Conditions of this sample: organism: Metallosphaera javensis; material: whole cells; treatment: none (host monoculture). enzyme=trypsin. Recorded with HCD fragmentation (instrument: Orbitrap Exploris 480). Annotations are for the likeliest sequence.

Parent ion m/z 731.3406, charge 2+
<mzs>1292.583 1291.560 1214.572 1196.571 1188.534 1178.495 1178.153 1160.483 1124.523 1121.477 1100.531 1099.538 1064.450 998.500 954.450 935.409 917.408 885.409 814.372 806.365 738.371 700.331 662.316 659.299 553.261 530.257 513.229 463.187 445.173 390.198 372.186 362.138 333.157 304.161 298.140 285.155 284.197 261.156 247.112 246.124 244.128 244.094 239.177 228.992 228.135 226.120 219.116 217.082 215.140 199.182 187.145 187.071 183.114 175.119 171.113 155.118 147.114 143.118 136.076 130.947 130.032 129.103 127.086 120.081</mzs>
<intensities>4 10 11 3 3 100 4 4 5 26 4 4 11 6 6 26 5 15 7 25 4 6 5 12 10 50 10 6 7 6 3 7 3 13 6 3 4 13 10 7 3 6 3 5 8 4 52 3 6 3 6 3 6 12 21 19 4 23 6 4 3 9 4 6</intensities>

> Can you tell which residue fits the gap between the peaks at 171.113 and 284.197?
The difference is 113.084, which corresponds to leucine or isoleucine (L/I), residue mass 113.084.

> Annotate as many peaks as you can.
175.12 → y_1
304.16 → y_2
530.26 → y_4
659.30 → y_5
806.37 → y_6
935.41 → y_7
1064.45 → y_8
1121.48 → y_9
1178.50 → y_10
171.11 → b_2
284.20 → b_3
513.23 → y_4-17
917.41 → y_7-18
1160.48 → y_10-18
143.12 → a_2
187.07 → GE internal
228.14 → IGG internal
244.09 → GGE internal
120.08 → immonium F

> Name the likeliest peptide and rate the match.
GLIGGEEFEPEER
Match confidence: fairly high

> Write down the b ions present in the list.
b2 and b3.

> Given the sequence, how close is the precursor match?
By calculation the m/z is 731.3464, which means an error of -8.0 ppm.

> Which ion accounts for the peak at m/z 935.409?
m/z 935.409 corresponds to y_7, i.e. the last 7 residues (EFEPEER), charge 1+.

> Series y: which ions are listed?
y1, y2, y4, y5, y6, y7, y8, y9 and y10.